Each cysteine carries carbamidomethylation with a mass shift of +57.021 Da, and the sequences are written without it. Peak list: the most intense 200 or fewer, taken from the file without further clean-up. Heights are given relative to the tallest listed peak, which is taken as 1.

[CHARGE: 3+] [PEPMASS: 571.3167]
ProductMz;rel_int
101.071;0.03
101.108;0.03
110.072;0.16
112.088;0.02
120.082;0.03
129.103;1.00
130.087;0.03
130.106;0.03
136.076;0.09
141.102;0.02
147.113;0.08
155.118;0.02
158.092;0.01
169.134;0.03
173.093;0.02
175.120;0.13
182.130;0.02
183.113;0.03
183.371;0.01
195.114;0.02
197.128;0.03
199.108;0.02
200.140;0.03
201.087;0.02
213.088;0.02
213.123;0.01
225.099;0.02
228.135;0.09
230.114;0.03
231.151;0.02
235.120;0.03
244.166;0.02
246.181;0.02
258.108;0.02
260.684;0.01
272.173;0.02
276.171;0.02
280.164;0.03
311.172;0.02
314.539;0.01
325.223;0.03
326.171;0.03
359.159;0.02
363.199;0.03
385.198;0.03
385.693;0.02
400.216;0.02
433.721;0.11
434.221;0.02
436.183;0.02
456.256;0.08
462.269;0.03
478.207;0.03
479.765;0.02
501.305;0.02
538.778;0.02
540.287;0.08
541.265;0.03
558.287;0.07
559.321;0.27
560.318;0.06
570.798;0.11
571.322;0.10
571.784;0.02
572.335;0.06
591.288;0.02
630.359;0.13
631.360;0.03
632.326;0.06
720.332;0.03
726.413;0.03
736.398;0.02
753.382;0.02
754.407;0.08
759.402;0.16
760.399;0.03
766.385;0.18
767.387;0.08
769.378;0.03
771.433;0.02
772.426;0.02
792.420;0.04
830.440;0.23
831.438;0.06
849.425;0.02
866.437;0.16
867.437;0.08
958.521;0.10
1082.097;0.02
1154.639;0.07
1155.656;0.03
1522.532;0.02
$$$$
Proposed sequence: KATQEPVKAEAPVSTR (secure)
Mods: none
Share of listed intensity explained: 36%
Cleavages seen: 12 of 15
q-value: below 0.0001
From protein: Actin cytoskeleton-regulatory complex protein pan-1 (pan-1, Q7SAT8)
Position in protein: 950-965
Taxon: Neurospora crassa
Neutral mass: 1710.928 Da
Ion assignments: 101.07 = imm(Q); 101.11 = a1; 112.09 = imm(R-NH3); 158.09 = y1-NH3; 175.12 = y1; 182.13 = b2-H2O; 183.11 = b2-NH3; 200.14 = b2; 276.17 = y2; 280.16 = y5++; 325.22 = internal PVK; 326.17 = internal EPV; 359.16 = internal TQE; 363.20 = y3; 462.27 = y4; 479.77 = y9++; 540.29 = b5-H2O; 541.27 = b5-NH3; 558.29 = b5; 559.32 = y5; 630.36 = y6; 631.36 = y6 isotope; 726.41 = a7; 736.40 = b7-H2O; 754.41 = b7; 759.40 = y7; 760.40 = y7 isotope; 792.42 = y15++; 830.44 = y8; 831.44 = y8 isotope; 958.52 = y9; 1154.64 = y11

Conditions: Organism: Neurospora crassa. Sample conditions: strain: FGSC 2489; genotype: wild type; medium: Vogel's salts, pre-grown on 2% sucrose; treatment: cellobiose; dose: 0.5%; time: 2 minute. Protein digestion was performed with trypsin. Spectra from Q Exactive.